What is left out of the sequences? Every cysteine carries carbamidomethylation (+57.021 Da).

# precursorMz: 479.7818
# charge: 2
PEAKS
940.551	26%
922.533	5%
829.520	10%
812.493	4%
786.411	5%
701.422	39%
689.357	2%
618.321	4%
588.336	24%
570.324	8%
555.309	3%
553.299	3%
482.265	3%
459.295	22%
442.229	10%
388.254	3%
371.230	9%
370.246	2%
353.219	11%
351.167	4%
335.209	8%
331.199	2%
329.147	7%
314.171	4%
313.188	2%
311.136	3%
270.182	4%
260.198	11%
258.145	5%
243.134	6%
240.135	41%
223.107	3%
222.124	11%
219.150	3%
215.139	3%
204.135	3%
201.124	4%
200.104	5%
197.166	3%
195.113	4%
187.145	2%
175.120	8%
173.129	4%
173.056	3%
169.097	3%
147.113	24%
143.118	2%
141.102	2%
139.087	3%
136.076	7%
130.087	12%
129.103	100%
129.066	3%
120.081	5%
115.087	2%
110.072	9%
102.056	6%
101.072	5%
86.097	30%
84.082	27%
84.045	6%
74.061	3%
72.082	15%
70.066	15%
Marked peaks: imm(E-18) at 84.045, imm(K-17) at 84.082, imm(L/I) at 86.097, imm(Q) at 101.072, a1 at 102.056, y1-18 at 129.103, y1-17 at 130.087, y1 at 147.113, internal AQ at 200.104, internal LE-28 at 215.139, b2-18 at 240.135, internal LE at 243.134, b2 at 258.145, y2 at 260.198, internal EAQ-18 at 311.136, internal AQI at 313.188, internal LEA at 314.171, internal EAQ at 329.147, b3-18 at 353.219, y3-18 at 370.246, b3 at 371.230, y3 at 388.254, internal LEAQ at 442.229, y4 at 459.295, b4-18 at 482.265, b5-18 at 553.299, y5-18 at 570.324, y5 at 588.336, y6 at 701.422, y7-17 at 812.493, y7 at 829.520
Leading candidate: EKLEAQIK
Conf.: 0.99
Formula: C42H75N11O14
Monoisotopic mass: 957.5495 Da
Precursor mass error: -0.5 ppm
Bond coverage: 7 of 7
Protein match: Dynein light chain (SMACR_05752, A0A8S8ZJP2)
Residues: 15-22
Species: Sordaria macrospora
Measured neutral mass: 957.549 Da
Order taken from the database: none

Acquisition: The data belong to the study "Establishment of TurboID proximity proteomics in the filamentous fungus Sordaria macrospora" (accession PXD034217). Sample species: Sordaria macrospora. Conditions of this sample: material: mycelium; medium: Sordaria Westergaard's medium with 50 nM biotin and 40 mg/L arginine; time: 4 days growth; treatment: biotin boost 10 µM, 30 min; extract: biotin affinity purification (Strep-Tactin). The proteins had been digested by trypsin. The mass spectrometer was Q Exactive HF. Charge deconvolution was applied to those fragments whose charge was readable.